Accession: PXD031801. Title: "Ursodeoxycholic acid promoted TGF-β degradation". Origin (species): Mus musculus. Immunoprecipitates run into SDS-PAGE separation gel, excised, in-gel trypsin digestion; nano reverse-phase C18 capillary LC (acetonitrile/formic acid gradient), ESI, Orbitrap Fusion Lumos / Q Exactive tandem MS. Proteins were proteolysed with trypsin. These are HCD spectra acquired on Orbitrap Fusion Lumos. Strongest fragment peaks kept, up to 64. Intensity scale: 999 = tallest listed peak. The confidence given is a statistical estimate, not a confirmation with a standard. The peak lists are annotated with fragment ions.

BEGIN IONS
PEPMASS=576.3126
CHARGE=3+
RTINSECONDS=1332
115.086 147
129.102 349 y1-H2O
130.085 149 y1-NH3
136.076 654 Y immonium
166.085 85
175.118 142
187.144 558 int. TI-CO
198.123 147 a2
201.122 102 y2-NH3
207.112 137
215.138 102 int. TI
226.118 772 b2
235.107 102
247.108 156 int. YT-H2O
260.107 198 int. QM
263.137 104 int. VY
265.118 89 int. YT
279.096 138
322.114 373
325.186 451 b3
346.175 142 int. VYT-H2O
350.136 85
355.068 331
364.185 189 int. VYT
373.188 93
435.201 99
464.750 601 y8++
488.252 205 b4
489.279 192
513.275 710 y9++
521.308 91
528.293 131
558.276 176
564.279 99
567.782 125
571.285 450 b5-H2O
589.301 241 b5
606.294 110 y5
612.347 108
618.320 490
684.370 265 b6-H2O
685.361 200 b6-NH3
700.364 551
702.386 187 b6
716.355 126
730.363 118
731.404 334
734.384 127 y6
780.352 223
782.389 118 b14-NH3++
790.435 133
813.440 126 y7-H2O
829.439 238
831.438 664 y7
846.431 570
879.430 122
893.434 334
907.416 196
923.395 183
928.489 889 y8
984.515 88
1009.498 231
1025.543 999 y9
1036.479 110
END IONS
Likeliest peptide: PQVYTIPPPKEQMAK
Conf.: 99%
Alternative assignments: nothing close
Elemental formula: C79H127N19O22S
Mass error: +2.1 ppm
Bond coverage: 9 of 14
Specificity: one end was not made by the enzyme